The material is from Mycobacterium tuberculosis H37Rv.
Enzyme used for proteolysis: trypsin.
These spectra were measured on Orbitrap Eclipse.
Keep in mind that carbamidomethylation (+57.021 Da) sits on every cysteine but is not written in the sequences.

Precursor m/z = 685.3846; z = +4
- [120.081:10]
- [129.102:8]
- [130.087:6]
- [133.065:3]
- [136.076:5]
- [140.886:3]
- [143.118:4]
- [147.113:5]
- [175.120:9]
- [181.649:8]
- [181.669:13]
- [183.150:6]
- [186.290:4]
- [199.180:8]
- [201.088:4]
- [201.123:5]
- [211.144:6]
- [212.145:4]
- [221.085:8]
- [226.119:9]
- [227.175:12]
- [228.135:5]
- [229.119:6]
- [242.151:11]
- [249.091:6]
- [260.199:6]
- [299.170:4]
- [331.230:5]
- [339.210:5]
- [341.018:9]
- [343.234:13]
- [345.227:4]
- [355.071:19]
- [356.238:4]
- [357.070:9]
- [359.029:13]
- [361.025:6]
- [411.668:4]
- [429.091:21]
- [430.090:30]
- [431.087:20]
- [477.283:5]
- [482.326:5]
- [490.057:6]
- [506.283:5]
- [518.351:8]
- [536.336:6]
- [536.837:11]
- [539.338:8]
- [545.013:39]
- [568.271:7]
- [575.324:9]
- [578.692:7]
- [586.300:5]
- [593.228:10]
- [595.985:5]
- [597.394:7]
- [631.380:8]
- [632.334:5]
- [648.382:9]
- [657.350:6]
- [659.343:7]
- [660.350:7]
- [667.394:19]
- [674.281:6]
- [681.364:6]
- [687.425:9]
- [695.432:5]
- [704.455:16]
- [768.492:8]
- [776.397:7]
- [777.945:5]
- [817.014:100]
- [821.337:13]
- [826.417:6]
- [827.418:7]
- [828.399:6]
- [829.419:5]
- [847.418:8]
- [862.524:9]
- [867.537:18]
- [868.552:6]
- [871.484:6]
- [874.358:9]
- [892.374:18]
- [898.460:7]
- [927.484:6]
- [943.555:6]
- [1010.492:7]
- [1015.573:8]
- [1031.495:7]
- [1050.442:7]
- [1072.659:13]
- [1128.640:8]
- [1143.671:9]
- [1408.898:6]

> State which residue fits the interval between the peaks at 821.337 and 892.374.
The match is alanine (A): gap 71.037, residue mass 71.037.

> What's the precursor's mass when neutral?
In daltons, 2737.509, from (m/z − 1.00728) × 4.

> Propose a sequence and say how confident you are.
M[Oxidation]TTQDVEAITPQTLINIRPVVAAIK, 99%

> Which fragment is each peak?
147.113: y1 +K
260.199: y2 +I
331.230: y3 +A
597.394: y11^2+
704.455: y13^2+ +TL
768.492: y14^2+ +Q
817.014: y15^2+ +P
545.013: y15^3+
867.537: y16^2+ +T
578.692: y16^3+
249.091: b2 +M[Oxidation]T
593.228: b5 +TQD
821.337: b7 +VE
892.374: b8 +A
129.102: y1-18
130.087: y1-17
674.281: b6-18
874.358: b8-18
242.151: int(VAA)

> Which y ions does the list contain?
y1, y2, y3, y11, y13, y14, y15 and y16.

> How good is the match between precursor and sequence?
Referenced to the computed m/z of 685.3835, the error is +1.6 ppm.

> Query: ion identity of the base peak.
mz=817.014; ion=y15^2+; description=the last 15 residues (PQTLINIRPVVAAIK), charge 2+

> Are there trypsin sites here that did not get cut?
Missed sites: 0.